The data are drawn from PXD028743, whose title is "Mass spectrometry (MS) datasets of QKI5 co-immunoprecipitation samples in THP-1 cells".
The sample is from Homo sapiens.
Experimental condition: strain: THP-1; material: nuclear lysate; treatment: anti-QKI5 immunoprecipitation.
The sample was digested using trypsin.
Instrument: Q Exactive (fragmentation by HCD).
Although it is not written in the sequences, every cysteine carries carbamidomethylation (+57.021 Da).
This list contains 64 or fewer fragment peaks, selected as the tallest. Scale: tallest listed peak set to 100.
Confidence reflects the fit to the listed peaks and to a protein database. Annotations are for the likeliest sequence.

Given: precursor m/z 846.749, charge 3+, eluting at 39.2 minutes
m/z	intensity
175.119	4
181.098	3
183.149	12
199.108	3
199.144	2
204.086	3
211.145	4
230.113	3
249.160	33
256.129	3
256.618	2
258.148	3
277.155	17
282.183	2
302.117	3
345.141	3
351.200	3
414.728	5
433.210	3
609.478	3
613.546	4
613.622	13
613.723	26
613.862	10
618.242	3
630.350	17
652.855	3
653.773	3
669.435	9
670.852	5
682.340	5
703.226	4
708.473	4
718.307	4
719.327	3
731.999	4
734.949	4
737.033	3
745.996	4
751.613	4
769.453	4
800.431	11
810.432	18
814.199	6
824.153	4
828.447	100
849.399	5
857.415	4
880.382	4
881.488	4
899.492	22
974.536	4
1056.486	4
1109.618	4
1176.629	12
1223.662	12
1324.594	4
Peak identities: none
Hits: not identified
Neutral mass: 2537.225 Da